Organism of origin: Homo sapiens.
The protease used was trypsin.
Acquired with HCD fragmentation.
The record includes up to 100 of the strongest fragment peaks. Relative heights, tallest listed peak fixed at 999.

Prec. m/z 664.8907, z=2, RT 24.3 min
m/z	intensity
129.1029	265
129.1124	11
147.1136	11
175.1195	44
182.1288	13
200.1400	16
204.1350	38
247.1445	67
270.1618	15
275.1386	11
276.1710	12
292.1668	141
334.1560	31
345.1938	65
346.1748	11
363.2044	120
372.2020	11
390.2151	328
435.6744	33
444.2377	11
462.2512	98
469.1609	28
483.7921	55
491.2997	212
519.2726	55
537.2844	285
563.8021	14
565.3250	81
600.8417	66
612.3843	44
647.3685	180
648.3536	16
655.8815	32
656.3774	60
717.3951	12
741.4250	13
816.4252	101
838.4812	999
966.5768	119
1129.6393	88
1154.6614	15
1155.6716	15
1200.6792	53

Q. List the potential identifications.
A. KAYKPEQPLVR (99%)

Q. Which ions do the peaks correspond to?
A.
129.1124	Imm-R
175.1195	y1
182.1288	b2-18
200.1400	b2
292.1668	internal YK
345.1938	b3-18
346.1748	b3-17
363.2044	b3
483.7921	y8(2+)
491.2997	b4
565.3250	y9(2+)
600.8417	y10(2+)
612.3843	y5
655.8815	prec-18(2+)
656.3774	prec-17(2+)
717.3951	b6
741.4250	y6
838.4812	y7
966.5768	y8
1129.6393	y9
1154.6614	b10
1155.6716	b10 M+1
1200.6792	y10

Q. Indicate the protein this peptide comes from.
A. Lysyl oxidase homolog 2 (LOXL2, Q9Y4K0), residues 317 to 327.

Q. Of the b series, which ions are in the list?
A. b2, b3, b4, b6 and b10.

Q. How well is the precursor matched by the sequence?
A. Calc. m/z 664.8879, error +4.2 ppm.

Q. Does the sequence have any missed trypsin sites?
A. 1, C-terminal to K1.